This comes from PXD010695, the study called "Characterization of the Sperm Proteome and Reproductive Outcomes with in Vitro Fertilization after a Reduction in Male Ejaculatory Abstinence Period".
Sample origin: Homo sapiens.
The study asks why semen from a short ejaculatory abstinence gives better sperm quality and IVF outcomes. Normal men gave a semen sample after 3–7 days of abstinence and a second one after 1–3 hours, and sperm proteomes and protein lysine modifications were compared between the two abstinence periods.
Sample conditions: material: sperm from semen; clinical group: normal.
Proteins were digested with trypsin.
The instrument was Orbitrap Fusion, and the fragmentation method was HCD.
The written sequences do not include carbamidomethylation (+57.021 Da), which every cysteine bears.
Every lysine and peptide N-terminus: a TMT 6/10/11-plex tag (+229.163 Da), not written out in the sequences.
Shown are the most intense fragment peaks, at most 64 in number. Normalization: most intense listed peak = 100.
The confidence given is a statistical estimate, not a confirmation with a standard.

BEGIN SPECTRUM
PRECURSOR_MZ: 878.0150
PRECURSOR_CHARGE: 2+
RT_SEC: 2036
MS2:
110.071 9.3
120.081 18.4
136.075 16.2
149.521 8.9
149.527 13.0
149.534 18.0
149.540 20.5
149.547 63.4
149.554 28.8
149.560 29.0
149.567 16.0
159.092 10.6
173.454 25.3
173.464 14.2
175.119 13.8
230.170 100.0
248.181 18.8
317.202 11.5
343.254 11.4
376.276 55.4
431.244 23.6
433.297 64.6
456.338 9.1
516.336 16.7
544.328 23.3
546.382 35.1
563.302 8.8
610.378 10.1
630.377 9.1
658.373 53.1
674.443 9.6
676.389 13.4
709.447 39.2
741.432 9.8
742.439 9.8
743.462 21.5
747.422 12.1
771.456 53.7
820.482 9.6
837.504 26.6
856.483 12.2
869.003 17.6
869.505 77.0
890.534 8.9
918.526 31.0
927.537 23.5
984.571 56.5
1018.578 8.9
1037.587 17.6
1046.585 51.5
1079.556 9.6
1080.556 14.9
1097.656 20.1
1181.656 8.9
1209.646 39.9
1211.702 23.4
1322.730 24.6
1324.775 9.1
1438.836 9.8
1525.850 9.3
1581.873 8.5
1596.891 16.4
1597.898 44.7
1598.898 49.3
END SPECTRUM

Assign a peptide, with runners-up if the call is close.
* SNLNIFQYIGK - 99%

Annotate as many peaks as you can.
| m/z | ion |
|---|---|
| 120.081 | immonium F |
| 136.075 | immonium Y |
| 230.170 | whole tag |
| 317.202 | b1 |
| 376.276 | y1 |
| 431.244 | b2 |
| 433.297 | y2 |
| 516.336 | a3 |
| 544.328 | b3 |
| 546.382 | y3 |
| 630.377 | a4 |
| 658.373 | b4 |
| 709.447 | y4 |
| 743.462 | a5 |
| 771.456 | b5 |
| 820.482 | y5-NH3 |
| 837.504 | y5 |
| 869.003 | p-H2O 2+ |
| 869.505 | p-NH3 2+ |
| 890.534 | a6 |
| 918.526 | b6 |
| 984.571 | y6 |
| 1046.585 | b7 |
| 1097.656 | y7 |
| 1181.656 | a8 |
| 1209.646 | b8 |
| 1211.702 | y8 |
| 1322.730 | b9 |
| 1324.775 | y9 |
| 1438.836 | y10 |